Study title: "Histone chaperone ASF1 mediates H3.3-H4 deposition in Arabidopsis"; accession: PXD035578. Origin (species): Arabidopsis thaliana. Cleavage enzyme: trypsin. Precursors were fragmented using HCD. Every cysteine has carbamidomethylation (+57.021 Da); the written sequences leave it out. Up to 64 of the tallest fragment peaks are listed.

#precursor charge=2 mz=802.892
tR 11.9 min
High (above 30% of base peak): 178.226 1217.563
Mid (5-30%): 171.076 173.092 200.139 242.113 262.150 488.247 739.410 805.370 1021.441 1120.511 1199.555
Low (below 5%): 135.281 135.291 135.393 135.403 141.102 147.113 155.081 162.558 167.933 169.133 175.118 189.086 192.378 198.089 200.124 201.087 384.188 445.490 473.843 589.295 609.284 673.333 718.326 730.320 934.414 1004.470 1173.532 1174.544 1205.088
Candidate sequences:
#1 STAKPVSESETPESR (firm)
PTMs: none; Chemical formula: C65H109N19O28; Calculated monoisotopic mass: 1603.7689 Da; Explained intensity: 64%; Cleavages seen: 12 of 14; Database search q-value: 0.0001; Neutral mass: 1603.769 Da; Residues whose order the peaks leave open: S1-T2, P12-E13
Assignments: 155.081: internal TA-H2O, 171.076: b2-H2O, 173.092: internal TA, 175.118: y1, 189.086: b2, 200.139: internal AK, 242.113: b3-H2O, 262.150: y2, 488.247: y4, 589.295: y5, 609.284: y11^2, 673.333: y12^2, 718.326: y6, 805.370: y7, 934.414: y8, 1021.441: y9, 1120.511: y10, 1199.555: y11-H2O, 1217.563: y11